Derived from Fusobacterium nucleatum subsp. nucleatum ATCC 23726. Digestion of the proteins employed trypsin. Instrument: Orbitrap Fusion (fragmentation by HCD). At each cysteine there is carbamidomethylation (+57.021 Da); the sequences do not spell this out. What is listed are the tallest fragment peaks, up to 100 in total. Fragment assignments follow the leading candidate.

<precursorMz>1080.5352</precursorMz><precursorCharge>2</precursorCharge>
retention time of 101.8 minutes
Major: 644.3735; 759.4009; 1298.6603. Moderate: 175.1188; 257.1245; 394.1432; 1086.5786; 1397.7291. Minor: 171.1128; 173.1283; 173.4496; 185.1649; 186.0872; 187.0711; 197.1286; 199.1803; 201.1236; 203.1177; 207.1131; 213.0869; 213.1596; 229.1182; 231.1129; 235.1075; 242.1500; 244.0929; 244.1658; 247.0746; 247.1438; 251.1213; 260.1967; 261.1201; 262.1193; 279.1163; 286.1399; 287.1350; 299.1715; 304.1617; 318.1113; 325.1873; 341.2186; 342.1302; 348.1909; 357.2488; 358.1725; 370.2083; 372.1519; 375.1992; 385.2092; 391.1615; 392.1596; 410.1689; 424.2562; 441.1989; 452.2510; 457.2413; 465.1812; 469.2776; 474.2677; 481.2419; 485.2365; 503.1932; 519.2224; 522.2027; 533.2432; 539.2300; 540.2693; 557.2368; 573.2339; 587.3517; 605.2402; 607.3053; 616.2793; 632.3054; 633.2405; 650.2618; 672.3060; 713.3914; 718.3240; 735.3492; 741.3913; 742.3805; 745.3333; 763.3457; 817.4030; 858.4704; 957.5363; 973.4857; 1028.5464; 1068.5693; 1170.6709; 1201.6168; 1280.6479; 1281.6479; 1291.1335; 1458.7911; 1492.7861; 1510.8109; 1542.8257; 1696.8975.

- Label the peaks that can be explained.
  175.1188 y1 +R, 304.1617 y2 +E, 375.1992 y3 +A, 474.2677 y4 +V, 587.3517 y5 +L, 644.3735 y6 +G, 759.4009 y7 +N[Deamidated], 858.4704 y8 +V, 957.5363 y9 +V, 1086.5786 y10 +E, 1201.6168 y11 +D, 1298.6603 y12 +P, 1397.7291 y13 +V, 1510.8109 y14 +L, 279.1163 b2 +FM, 394.1432 b3 +D, 465.1812 b4 +A, 522.2027 b5 +G, 650.2618 b6 +Q, 763.3457 b7 +L, 287.1350 y2-NH3, 358.1725 y3-NH3, 457.2413 y4-NH3, 741.3913 y7-H2O, 742.3805 y7-NH3, 1068.5693 y10-H2O, 1280.6479 y12-H2O, 633.2405 b6-NH3, 745.3333 b7-H2O, 251.1213 a2, 735.3492 a7, 171.1128 int GL, 185.1649 int LV-CO, 186.0872 int GQ, 187.0711 int DA, 197.1286 int VP, 201.1236 int EV-CO, 213.0869 int PD, 213.1596 int LV, 229.1182 int EV, 242.1500 int QL, 244.0929 int DAG, 247.0746 int MD, 257.1245 int AGQ, 286.1399 int N[Deamidated]GL, 299.1715 int GQL, 318.1113 int MDA, 341.2186 int QLV, 342.1302 int PDE, 370.2083 int AGQL, 372.1519 int DAGQ, 385.2092 int VN[Deamidated]GL, 441.1989 int VPDE, 540.2693 int PDEVV, 1281.6479 y12-H2O 13C

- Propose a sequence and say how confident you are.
  FMDAGQLVPDEVVN[Deamidated]GLVAER
Match confidence: near certain

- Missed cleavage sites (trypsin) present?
  It has none.

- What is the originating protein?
  Adenylate kinase (adk, D5RBQ3), residues 55 to 74.

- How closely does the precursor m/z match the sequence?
  Calculated m/z: 1080.5357; error: -0.5 ppm.

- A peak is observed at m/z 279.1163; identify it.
  The ion b2 accounts for m/z 279.1163: the first 2 residues (FM), charge 1+.